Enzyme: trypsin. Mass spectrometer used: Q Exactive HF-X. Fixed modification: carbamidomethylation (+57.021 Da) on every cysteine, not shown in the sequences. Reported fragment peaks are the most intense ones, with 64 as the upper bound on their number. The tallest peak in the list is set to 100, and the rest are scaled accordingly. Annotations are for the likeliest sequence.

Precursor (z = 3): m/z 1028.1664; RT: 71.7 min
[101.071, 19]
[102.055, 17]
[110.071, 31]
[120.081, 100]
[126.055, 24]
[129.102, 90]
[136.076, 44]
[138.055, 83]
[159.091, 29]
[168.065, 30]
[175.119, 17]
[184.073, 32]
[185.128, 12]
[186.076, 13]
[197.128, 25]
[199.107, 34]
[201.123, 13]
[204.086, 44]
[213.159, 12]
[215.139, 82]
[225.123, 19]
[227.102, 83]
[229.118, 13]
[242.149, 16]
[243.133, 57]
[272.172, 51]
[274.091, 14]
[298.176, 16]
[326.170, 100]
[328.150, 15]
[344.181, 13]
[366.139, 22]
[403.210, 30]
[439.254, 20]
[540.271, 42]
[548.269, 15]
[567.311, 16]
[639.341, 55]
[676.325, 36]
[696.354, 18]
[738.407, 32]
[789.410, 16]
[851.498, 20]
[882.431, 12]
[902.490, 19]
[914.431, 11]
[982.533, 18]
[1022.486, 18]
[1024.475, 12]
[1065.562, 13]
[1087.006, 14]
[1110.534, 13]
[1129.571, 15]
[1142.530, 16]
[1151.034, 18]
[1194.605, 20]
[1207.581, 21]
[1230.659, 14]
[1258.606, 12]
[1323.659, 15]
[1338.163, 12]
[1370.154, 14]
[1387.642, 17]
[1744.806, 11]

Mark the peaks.
175.12 is y1 | 272.17 is y2 | 403.21 is y3 | 540.27 is y4 | 639.34 is y5 | 738.41 is y6 | 851.50 is y7 | 982.53 is y8 | 1129.57 is y9 | 1258.61 is y10 | 1387.64 is y11 | 1744.81 is y14 | 1022.49 is y16++ | 1087.01 is y17++ | 1151.03 is y18++ | 1207.58 is y19++ | 1370.15 is y22++ | 243.13 is b2 | 344.18 is b3 | 1065.56 is y9-CH4SO | 1194.61 is y10-CH4SO | 1323.66 is y11-CH4SO | 1142.53 is y18-NH3++ | 1338.16 is y22-CH4SO++ | 225.12 is b2-H2O | 326.17 is b3-H2O | 102.06 is a1 | 215.14 is a2 | 199.11 is internal TP | 201.12 is internal EV-CO | 213.16 is internal VL | 227.10 is internal PE | 229.12 is internal EV | 242.15 is internal LQ | 328.15 is internal TPE | 439.25 is internal PEVL | 567.31 is internal PEVLQ | 696.35 is internal PEVLQE | 101.07 is immonium Q | 110.07 is immonium H | 159.09 is immonium W

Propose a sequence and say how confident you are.
1) ELTPEVLQEWLDELEEM[Oxidation]MLVVHMPR - 95%
2) ELTPEVLQEWLDELEEMM[Oxidation]LVVHMPR - 5%